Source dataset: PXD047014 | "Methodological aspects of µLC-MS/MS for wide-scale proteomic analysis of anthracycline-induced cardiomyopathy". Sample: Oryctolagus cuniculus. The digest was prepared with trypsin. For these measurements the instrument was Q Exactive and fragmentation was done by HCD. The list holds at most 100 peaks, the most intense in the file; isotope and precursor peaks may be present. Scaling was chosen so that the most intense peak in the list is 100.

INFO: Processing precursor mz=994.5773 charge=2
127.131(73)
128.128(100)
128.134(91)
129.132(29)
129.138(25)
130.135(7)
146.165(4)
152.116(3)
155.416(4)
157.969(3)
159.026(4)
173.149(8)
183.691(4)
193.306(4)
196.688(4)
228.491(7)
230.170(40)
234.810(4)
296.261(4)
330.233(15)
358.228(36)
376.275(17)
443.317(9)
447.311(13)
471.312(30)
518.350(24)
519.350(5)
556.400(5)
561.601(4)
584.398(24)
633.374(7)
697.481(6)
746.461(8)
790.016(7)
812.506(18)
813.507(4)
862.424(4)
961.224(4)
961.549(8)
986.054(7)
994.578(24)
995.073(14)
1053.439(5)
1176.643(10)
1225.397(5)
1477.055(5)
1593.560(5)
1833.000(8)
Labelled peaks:
y1+ 376.28
y2+ 447.31
y3+ 518.35
y4+ 633.37
y5+ 746.46
y7+ 961.55
y9+ 1176.64
b1+ 358.23
b2+ 471.31
b3+ 584.40
b4+ 697.48
b5+ 812.51
a1+ 330.23
a2+ 443.32
a3+ 556.40
p-NH3++ 986.05
p++ 994.58
cleaved tag 230.17
tag reporter 127.13
tag reporter 128.13
tag reporter 128.13
tag reporter 129.13
tag reporter 129.14
tag reporter 130.14
y3+ 13C 519.35
b5+ 13C 813.51
p++ 13C 995.07
Top hit: [TMT6plex]-QLLLDSQSQLDAAK[TMT6plex] [very strong]
Modified residues: a TMT 6/10/11-plex tag on the N-terminus and a TMT 6/10/11-plex tag on K14
Molecular formula: C81[13C]8H152N20[15N]2O28
Precursor mass error: +2.3 ppm
Bond coverage: 11 of 13
Organism: Oryctolagus cuniculus
Precursor neutral mass: 1987.140 Da